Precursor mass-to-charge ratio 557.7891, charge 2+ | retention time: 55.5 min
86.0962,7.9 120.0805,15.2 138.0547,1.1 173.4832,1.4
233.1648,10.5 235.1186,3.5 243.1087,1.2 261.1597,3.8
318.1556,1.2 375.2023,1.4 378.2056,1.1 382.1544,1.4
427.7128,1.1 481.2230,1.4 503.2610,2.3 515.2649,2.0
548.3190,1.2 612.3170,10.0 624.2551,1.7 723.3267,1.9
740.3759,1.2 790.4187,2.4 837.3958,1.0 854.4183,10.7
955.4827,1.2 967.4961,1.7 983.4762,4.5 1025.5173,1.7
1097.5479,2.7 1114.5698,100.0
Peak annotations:
378.2056 → y3 +M[Oxidation]VL
515.2649 → y4 +H
612.3170 → y5 +P
740.3759 → y6 +Q
854.4183 → y7 +N
427.7128 → y7++
967.4961 → y8 +L
261.1597 → b2 +FL
375.2023 → b3 +N
503.2610 → b4 +Q
983.4762 → b8
548.3190 → y5-CH4SO
790.4187 → y7-CH4SO
837.3958 → y7-NH3
233.1648 → a2
955.4827 → a8
1114.5698 → parent
382.1544 → internal-PHM[Oxidation]
481.2230 → internal-PHM[Oxidation]V
86.0962 → immonium L/I
120.0805 → immonium F
Rank 1: FLNQPHM[Oxidation]VL, very high, 99%
Modifications: oxidation on M7
Molecular formula: C51H79N13O13S
Calculated mass: 1113.5641 Da
Precursor mass error: -0.4 ppm
Explained intensity: 92%
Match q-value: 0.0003
Source protein: Fatty acid synthase (FASN, P49327)
Species: Homo sapiens

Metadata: The specimen is from Homo sapiens. Sample details: run type: fraction series; strain: SK-N-MC expressing HLA-A*02:01; material: cells; health: Ewing sarcoma; treatment: untreated; extract: HLA class I peptides (bb7.2 immunoprecipitation); fraction: 5. The peptides went into the measurement without being digested by a protease. Spectra were acquired on Orbitrap Fusion.